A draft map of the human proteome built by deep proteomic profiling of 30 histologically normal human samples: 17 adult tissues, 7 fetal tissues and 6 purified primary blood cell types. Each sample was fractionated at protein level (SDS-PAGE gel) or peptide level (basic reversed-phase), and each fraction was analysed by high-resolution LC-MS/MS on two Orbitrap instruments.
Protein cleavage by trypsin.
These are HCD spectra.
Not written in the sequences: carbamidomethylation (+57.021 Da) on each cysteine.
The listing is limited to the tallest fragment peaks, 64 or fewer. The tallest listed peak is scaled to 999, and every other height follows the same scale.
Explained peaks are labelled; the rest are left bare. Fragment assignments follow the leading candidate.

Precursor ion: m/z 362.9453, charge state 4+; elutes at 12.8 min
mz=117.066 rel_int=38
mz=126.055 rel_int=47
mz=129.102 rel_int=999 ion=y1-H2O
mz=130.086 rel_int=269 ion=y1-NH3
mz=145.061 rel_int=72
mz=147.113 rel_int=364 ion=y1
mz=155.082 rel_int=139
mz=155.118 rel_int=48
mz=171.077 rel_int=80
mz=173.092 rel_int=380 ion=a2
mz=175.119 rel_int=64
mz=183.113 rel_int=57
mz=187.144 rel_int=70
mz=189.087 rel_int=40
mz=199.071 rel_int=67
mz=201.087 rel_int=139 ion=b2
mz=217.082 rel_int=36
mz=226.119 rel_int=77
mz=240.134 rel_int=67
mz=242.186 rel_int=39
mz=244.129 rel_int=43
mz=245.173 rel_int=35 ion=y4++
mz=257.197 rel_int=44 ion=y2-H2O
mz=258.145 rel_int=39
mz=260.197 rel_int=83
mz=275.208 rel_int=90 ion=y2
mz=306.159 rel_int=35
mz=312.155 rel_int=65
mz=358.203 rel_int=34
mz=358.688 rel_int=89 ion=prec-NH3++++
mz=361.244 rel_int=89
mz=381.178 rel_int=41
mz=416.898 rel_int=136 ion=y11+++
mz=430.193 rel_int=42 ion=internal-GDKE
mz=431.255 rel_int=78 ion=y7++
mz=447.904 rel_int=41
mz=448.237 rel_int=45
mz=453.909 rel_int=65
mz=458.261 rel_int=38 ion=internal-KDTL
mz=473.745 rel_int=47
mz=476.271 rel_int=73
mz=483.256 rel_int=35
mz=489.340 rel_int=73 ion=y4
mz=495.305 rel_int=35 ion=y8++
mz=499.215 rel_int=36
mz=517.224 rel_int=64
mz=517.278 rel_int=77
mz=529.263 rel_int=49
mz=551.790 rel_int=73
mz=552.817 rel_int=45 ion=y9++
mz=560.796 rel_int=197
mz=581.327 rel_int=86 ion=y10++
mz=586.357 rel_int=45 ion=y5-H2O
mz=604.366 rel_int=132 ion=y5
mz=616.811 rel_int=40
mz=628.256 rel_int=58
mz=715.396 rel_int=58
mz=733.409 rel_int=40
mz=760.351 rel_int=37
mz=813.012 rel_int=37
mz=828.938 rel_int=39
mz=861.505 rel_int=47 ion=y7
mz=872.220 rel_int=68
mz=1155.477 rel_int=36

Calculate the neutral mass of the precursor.
M = (m/z − 1.00728) × 4 = 1447.752 Da.

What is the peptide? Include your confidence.
AESGDKEKDTLKK
How sure: 98%
Runners-up: n/a

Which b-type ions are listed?
b2.

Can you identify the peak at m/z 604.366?
The peak at m/z 604.366 comes from y5, that is, the last 5 residues (DTLKK), charge 1+.

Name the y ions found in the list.
y1, y2, y4, y5, y7, y8, y9, y10 and y11.

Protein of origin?
SAFB-like transcription modulator (SLTM, Q9NWH9), residues 328 to 340.